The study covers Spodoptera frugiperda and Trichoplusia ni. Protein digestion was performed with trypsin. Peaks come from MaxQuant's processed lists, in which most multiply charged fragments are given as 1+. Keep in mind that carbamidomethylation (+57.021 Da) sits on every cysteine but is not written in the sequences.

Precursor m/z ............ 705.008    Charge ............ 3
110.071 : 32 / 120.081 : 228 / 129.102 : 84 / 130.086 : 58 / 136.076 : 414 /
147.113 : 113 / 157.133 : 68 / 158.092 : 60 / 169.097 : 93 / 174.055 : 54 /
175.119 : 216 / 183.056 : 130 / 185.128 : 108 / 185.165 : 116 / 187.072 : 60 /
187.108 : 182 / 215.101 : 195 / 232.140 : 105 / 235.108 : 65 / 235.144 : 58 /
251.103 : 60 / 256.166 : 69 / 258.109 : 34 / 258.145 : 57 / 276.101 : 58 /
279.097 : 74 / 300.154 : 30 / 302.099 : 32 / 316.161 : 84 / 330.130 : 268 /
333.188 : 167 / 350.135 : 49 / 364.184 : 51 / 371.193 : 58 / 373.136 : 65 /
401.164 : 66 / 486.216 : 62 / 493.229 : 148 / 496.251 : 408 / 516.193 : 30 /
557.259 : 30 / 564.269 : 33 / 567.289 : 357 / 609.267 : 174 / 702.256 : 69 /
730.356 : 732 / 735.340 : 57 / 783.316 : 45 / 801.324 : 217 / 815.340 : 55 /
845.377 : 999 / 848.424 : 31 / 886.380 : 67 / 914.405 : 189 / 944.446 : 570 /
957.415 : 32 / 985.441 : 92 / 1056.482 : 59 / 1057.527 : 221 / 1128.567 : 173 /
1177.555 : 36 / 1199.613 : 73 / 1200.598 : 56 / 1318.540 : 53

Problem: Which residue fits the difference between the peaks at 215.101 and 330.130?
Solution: The gap amounts to 115.029; the matching residue is aspartate (D) at residue mass 115.027.

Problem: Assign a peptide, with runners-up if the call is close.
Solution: VDDVDADALAALVDYAYTGR, probability 0.99

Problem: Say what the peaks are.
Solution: y1 +R 175.12; y2 +G 232.14; y3 +T 333.19; y4 +Y 496.25; y5 +A 567.29; y6 +Y 730.36; y7 +D 845.38; y8 +V 944.45; y9 +L 1057.53; y10 +A 1128.57; y11 +A 1199.61; b2 +VD 215.10; b3 +D 330.13; b8 801.32; b9 +L 914.41; b10 +A 985.44; b11 +A 1056.48; y1-NH3 158.09; y3-NH3 316.16; b8-H2O 783.32; a2 187.11; internal AL-CO 157.13; internal AL 185.13; internal DA 187.07; internal YA 235.11; internal DY-CO 251.10; internal ALA 256.17; internal ADA 258.11; internal DY 279.10; internal DAL 300.15; internal DAD 302.10; internal DYA 350.14; internal ADAL 371.19; internal DADA 373.14; internal DVDA 401.16; imm Y 136.08; y11 isotope 1200.60

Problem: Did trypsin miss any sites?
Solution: Count: 0.

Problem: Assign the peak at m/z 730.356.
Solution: m/z 730.356 is assigned as y6, that is, the last 6 residues (YAYTGR), charge 1+.

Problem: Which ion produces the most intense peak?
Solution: The ion y7 gives the peak at m/z 845.377; it corresponds to the last 7 residues (DYAYTGR), charge 1+.

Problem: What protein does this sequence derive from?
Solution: Kelch-like protein diablo (LOC118277738, A0A9R0ER17, Spodoptera frugiperda), residues 100 to 119; it is shared, with other genes numbering 1.